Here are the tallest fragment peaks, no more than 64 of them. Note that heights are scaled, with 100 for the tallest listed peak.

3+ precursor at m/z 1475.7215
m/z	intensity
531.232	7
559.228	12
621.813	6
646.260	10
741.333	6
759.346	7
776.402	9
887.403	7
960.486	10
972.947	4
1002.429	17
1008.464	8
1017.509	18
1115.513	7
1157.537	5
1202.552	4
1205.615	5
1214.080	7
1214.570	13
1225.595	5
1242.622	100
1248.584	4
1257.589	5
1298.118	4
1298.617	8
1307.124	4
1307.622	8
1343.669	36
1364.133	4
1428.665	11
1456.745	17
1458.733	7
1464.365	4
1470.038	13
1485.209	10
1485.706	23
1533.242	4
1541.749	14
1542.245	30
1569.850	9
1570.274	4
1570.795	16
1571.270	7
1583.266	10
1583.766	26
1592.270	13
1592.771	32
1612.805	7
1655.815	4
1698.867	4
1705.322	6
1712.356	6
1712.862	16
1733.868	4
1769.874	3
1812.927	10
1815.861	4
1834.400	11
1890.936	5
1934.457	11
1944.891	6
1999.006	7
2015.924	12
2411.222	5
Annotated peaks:
  776.402 y6
  960.486 y8 +PS
  1017.509 y9 +G
  1242.622 y11 +PQ
  621.813 y11(2+)
  1343.669 y12 +T
  1456.745 y13 +L
  1569.850 y14 +L
  1698.867 y15 +E
  1812.927 y16 +N
  1999.006 y18 +SV
  1205.615 y22(2+)
  1655.815 y31(2+)
  1712.356 y32(2+) +L
  1769.874 y33(2+) +D
  559.228 b4
  646.260 b5 +S
  759.346 b6 +I
  887.403 b7 +Q
  1002.429 b8 +D
  1115.513 b9 +L
  1202.552 b10 +S
  1815.861 b16
  1944.891 b17 +E
  972.947 b17(2+)
  2015.924 b18 +A
  1008.464 b18(2+)
  1157.537 b21(2+) +PSN
  1214.080 b22(2+) +L
  1257.589 b23(2+) +S
  1307.124 b24(2+) +V
  1364.133 b25(2+) +N
  1428.665 b26(2+) +E
  1485.209 b27(2+) +L
  1541.749 b28(2+) +L
  1592.270 b29(2+) +T
  1225.595 y11-NH3
  741.333 b6-H2O
  1248.584 b23-H2O(2+)
  1298.118 b24-H2O(2+)
  1298.617 b24-NH3(2+)
  1533.242 b28-NH3(2+)
  1583.266 b29-H2O(2+)
  1583.766 b29-NH3(2+)
  531.232 a4
  1470.038 precursor-NH3(3+)
  1307.622 b24(2+) 13C
  1485.706 b27(2+) 13C
  1542.245 b28(2+) 13C
  1592.771 b29(2+) 13C
  1712.862 y32(2+) 13C
Sequences that fit:
#1 [-17.0265]-QFYHSIQDLSGGSRQQEAPSNLSVNELLTPQGPSPFTQQR (confidence 0.99)
Modified residues: cyclisation to pyroglutamate on the N-terminus; Molecular formula: C192H294N56O65; Error: +0.1 ppm; Bonds covered: 22 of 39; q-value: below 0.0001; Neutral mass: 4424.143 Da

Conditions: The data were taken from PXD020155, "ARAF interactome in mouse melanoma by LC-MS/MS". This one is from Mus musculus. Experimental condition: strain: NRAS-mutated mouse melanoma cells; material: cultured melanoma cells; medium: HAM F-12 with 10% fetal bovine serum; extract: anti-ARAF immunoprecipitation, on-bead tryptic digest. Protease: trypsin. For these measurements the instrument was Q Exactive HF-X and fragmentation was done by HCD.